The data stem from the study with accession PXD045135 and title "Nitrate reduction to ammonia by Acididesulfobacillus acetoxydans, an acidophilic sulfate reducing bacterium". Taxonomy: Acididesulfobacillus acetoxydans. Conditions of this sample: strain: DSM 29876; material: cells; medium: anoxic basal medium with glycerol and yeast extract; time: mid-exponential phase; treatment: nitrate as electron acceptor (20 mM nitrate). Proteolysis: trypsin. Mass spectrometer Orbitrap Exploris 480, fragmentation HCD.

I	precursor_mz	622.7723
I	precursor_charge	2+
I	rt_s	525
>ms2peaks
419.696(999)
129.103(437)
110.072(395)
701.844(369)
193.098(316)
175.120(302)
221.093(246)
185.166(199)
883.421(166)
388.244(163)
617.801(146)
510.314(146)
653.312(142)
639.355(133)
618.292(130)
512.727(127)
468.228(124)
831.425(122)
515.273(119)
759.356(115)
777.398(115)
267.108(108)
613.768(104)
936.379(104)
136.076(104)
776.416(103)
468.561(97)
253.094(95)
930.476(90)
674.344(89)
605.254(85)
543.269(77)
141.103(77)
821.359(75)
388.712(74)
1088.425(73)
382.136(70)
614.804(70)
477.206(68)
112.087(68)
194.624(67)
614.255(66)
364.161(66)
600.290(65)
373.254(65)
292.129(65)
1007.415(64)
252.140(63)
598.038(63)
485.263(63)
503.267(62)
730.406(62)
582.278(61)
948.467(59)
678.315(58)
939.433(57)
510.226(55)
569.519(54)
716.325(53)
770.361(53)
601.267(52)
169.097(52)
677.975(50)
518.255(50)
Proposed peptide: GYADGYDDGRR
Est. probability: 0.99
Formula: C51H73N17O20
Monoisotopic mass: 1243.5218 Da
Explained intensity: 40%
Protein: Flagellar assembly protein FliH/Type III secretion system HrpE (DEACI_0268, A0A8S0XCZ6)
Residues: 114-124
Observed mass: 1243.530 Da
Fragment annotation:
| m/z | ion |
|---|---|
| 112.087 | imm R-17 |
| 136.076 | imm Y |
| 175.120 | y1 |
| 193.098 | a2 |
| 221.093 | b2 |
| 292.129 | b3 |
| 388.244 | y3 |
| 419.696 | y7^2 |
| 477.206 | y8^2 |
| 485.263 | y4-18 |
| 503.267 | y4 |
| 512.727 | y9^2 |
| 600.290 | y5-18 |
| 601.267 | y5-17 |
| 613.768 | precursor-18^2 |
| 614.255 | precursor-17^2 |
| 618.292 | y5 |
| 821.359 | y7-17 |
| 936.379 | y8-17 |
| 1007.415 | y9-17 |
Likely also present: VLKDHEPEHPAAEEEHEHVVR/4 at m/z 622.56, with y3 373.254, y4 510.314, y5 639.355, y6 776.416